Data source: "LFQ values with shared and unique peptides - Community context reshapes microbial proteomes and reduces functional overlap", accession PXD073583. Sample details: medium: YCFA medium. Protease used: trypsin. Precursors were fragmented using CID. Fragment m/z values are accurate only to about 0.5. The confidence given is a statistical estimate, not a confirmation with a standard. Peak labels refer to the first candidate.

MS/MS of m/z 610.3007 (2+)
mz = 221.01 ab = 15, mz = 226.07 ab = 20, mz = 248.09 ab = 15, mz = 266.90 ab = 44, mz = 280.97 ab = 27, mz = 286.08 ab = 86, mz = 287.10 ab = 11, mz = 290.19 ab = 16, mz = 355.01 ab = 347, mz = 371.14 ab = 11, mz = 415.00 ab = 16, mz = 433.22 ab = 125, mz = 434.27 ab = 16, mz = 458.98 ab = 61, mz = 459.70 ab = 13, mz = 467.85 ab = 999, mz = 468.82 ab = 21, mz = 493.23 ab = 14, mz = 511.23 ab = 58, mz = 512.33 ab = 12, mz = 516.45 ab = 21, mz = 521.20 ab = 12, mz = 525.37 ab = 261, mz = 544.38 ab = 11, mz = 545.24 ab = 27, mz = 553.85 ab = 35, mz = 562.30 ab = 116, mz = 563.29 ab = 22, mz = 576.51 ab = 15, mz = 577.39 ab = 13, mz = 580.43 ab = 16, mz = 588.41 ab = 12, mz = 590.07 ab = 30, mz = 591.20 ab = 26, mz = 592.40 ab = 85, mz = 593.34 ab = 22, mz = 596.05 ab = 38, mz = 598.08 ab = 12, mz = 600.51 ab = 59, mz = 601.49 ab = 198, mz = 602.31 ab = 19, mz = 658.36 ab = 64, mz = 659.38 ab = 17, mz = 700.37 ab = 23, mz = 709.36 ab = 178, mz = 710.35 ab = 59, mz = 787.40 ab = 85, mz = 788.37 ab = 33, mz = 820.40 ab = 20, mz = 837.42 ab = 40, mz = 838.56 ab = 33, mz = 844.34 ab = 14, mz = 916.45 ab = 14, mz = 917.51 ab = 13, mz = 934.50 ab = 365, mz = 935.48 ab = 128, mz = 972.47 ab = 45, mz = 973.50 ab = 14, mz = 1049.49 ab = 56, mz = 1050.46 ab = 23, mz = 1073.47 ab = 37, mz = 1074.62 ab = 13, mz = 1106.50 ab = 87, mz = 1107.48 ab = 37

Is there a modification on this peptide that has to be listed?
No, none to report.

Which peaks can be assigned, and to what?
433.22 y4, 562.30 y5 +E, 709.36 y6 +F, 355.01 y6^2, 837.42 y7 +Q, 934.50 y8 +P, 467.85 y8^2, 1049.49 y9 +D, 525.37 y9^2, 1106.50 y10 +G, 553.85 y10^2, 286.08 b3 +IGD, 511.23 b5 +PQ, 658.36 b6 +F, 787.40 b7 +E, 844.34 b8 +G, 972.47 b9 +Q, 1073.47 b10 +T, 545.24 y5-NH3, 601.49 prec-H2O^2, 434.27 y4 iso1, 512.33 b5 iso1, 563.29 y5 iso1, 659.38 b6 iso1, 710.35 y6 iso1, 788.37 b7 iso1, 935.48 y8 iso1, 973.50 b9 iso1, 1050.46 y9 iso1, 1074.62 b10 iso1, 1107.48 y10 iso1

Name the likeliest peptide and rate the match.
IGDPQFEGQTK
Est. probability: 99%

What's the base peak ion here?
The peak at m/z 467.85 comes from y8^2, that is, the last 8 residues (PQFEGQTK), charge 2+.

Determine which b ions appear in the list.
b3, b5, b6, b7, b8, b9 and b10.

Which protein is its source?
DNA gyrase subunit B (gyrB, A0A1M6C550, Butyrivibrio fibrisolvens), residues 340 to 350.

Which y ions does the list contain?
y4, y5, y6, y7, y8, y9 and y10.